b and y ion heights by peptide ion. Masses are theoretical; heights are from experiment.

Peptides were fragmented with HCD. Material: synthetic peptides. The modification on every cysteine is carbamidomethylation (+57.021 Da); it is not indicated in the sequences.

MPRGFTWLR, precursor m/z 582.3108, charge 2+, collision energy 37
175.119;1.00 (y1+)
288.203;0.09 (y2+)
385.202;0.07 (b3+)
468.264;0.07 (y7++)
474.282;0.06 (y3+)
516.791;0.09 (y8++)
575.330;0.07 (y4+)
589.292;0.05 (b5+)
690.339;0.25 (b6+)
779.420;0.50 (y6+)
876.419;0.31 (b7+)
989.503;0.13 (b8+)

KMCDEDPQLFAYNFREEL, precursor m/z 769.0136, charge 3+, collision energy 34
132.102;0.14 (y1+)
390.139;0.03 (b6++)
420.173;0.05 (b3+)
438.665;0.11 (b7++)
502.694;0.13 (b8++)
535.200;0.06 (b4+)
546.288;0.08 (y4+)
559.236;0.10 (b9++)
664.243;0.09 (b5+)
693.357;0.22 (y5+)
779.270;1.00 (b6+)
807.400;0.36 (y6+)
876.323;0.06 (b7+)
970.463;0.51 (y7+)
1004.381;0.60 (b8+)
1041.500;0.54 (y8+)
1117.465;0.17 (b9+)
1188.568;0.37 (y9+)
1301.652;0.06 (y10+)

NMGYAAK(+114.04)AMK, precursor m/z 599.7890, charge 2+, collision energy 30
147.113;0.07 (y1+)
246.091;0.38 (b2+)
278.153;0.05 (y2+)
303.112;0.20 (b3+)
349.190;0.07 (y3+)
448.737;0.03 (y7++)
466.175;0.03 (b4+)
477.247;0.01 (y8++)
537.213;0.01 (b5+)
542.768;0.09 (y9++)
591.328;0.09 (y4+)
662.365;0.21 (y5+)
733.403;0.41 (y6+)
896.466;0.24 (y7+)
953.487;1.00 (y8+)
1084.528;0.03 (y9+)

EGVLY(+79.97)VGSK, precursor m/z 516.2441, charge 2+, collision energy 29
147.113;0.09 (y1+)
187.071;0.24 (b2+)
234.145;0.05 (y2+)
286.140;0.08 (b3+)
291.166;0.34 (y3+)
373.678;0.33 (y6++)
390.235;0.44 (y4+)
423.212;0.08 (y7++)
633.264;1.00 (y5+)
746.348;0.99 (y6+)
845.417;0.13 (y7+)
902.438;0.08 (y8+)

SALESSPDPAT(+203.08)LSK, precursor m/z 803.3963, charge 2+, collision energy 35
147.113;0.09 (y1+)
159.076;0.71 (b2+)
234.145;0.26 (y2+)
272.160;1.00 (b3+)
347.229;0.28 (y3+)
401.203;0.39 (b4+)
575.267;0.10 (b6+)
724.362;0.02 (y12++)
787.347;0.03 (b8+)
819.446;0.23 (y6+)
955.437;0.03 (b10+)
1031.526;0.17 (y8+)
1118.558;0.03 (y9+)
1205.590;0.03 (y10+)

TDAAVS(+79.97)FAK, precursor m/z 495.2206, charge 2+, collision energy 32
147.113;0.11 (y1+)
217.082;1.00 (b2+)
218.150;0.08 (y2+)
288.119;0.33 (b3+)
351.665;0.01 (y6++)
365.218;0.11 (y3+)
532.217;0.07 (y4+)
631.285;0.03 (y5+)
702.322;0.12 (y6+)
773.359;0.20 (y7+)
888.386;0.05 (y8+)

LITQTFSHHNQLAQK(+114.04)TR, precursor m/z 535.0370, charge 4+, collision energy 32
175.119;0.15 (y1+)
227.175;0.30 (b2+)
276.167;0.12 (y2+)
359.204;0.06 (y5++)
518.305;0.31 (y3+)
590.299;0.07 (b10++)
605.326;0.23 (y9++)
637.658;0.34 (y15+++)
646.363;0.69 (y4+)
654.328;0.19 (b11++)
673.855;0.18 (y10++)
675.352;0.08 (y16+++)
710.870;0.08 (b12++)
717.400;0.93 (y5+)
790.906;0.30 (y12++)
830.484;0.27 (y6+)
841.430;1.00 (y13++)
905.459;0.09 (y14++)
958.543;0.13 (y7+)
1072.586;0.20 (y8+)
1209.645;0.06 (y9+)

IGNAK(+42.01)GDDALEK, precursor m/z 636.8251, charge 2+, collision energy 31
147.113;0.12 (y1+)
171.113;0.13 (b2+)
276.155;0.14 (y2+)
285.156;0.23 (b3+)
356.193;0.20 (b4+)
389.239;0.10 (y3+)
459.232;0.08 (y8++)
460.277;0.14 (y4+)
494.751;0.10 (y9++)
526.298;0.08 (b5+)
551.772;0.06 (y10++)
575.304;0.12 (y5+)
580.283;0.04 (y11++)
690.330;0.07 (y6+)
747.352;1.00 (y7+)
813.374;0.01 (b8+)
884.411;0.03 (b9+)
917.457;0.53 (y8+)
988.495;0.27 (y9+)
997.495;0.01 (b10+)
1102.537;0.08 (y10+)
1159.559;0.25 (y11+)

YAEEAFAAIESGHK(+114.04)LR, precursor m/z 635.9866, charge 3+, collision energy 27
175.119;0.17 (y1+)
235.108;0.59 (b2+)
364.150;0.19 (b3+)
470.752;0.12 (y7++)
562.812;0.32 (y9++)
598.331;0.39 (y10++)
667.400;0.10 (y4+)
671.865;0.57 (y11++)
707.383;0.50 (y12++)
724.421;0.18 (y5+)
771.905;0.52 (y13++)
836.426;1.00 (y14++)
871.945;0.51 (y15++)
940.496;0.50 (y7+)
1053.580;0.20 (y8+)
1124.617;0.20 (y9+)
1195.654;0.15 (y10+)

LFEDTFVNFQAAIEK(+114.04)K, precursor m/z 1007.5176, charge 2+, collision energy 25
147.113;0.06 (y1+)
261.160;0.21 (b2+)
389.251;0.23 (y2+)
390.202;0.07 (b3+)
505.229;0.17 (b4+)
518.293;0.42 (y3+)
606.277;0.24 (b5+)
631.377;0.23 (y4+)
702.414;0.26 (y5+)
704.883;0.02 (y11++)
753.345;0.26 (b6+)
755.407;0.06 (y12++)
773.452;0.31 (y6+)
812.920;0.08 (y13++)
852.414;0.24 (b7+)
877.441;0.21 (y14++)
901.510;0.28 (y7+)
950.976;0.19 (y15++)
966.457;0.09 (b8+)
1048.579;0.36 (y8+)
1113.525;0.10 (b9+)
1162.621;1.00 (y9+)
1241.584;0.04 (b10+)
1261.690;0.59 (y10+)
1312.621;0.05 (b11+)
1383.658;0.07 (b12+)
1408.758;0.29 (y11+)
1496.742;0.04 (b13+)
1509.806;0.09 (y12+)
1624.833;0.07 (y13+)
1753.875;0.04 (y14+)